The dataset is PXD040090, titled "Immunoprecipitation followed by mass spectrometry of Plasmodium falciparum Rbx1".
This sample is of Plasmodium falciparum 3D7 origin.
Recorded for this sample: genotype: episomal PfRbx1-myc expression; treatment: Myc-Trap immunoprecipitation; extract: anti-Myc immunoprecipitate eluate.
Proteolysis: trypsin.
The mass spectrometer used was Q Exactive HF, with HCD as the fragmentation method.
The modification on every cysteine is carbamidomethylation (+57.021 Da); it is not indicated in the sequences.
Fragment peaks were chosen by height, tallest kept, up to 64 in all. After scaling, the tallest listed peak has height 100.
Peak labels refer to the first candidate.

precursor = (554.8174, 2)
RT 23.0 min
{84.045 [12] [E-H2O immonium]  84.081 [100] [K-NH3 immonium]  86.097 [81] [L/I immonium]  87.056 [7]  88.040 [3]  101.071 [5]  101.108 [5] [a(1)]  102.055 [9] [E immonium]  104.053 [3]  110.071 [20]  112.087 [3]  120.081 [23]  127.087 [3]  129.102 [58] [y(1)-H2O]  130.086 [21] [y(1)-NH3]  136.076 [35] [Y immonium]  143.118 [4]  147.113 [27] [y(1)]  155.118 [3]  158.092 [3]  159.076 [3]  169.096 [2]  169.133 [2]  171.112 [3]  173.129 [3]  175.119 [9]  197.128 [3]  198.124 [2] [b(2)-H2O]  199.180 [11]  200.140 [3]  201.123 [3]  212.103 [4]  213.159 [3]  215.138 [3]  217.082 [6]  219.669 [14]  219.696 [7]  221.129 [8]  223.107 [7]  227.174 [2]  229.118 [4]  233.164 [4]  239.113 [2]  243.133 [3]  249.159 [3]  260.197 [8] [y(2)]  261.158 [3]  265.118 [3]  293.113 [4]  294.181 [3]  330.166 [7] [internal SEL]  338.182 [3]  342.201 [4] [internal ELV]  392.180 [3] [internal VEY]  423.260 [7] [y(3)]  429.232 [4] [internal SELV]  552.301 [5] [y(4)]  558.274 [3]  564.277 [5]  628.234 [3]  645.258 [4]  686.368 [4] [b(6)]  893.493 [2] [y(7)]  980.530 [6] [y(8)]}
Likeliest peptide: KSELVEYLK (0.99)
Modifications: none
Elemental formula: C51H85N11O16
Calculated mass: 1107.6176 Da
Share of listed intensity explained: 64%
Bonds covered: 6 of 8
Protein match: threonine--tRNA ligase (PF3D7_1126000, Q8IIA4)
Organism: Plasmodium falciparum
Precursor neutral mass: 1107.620 Da
Order not fixed by the main ion series: E3-V5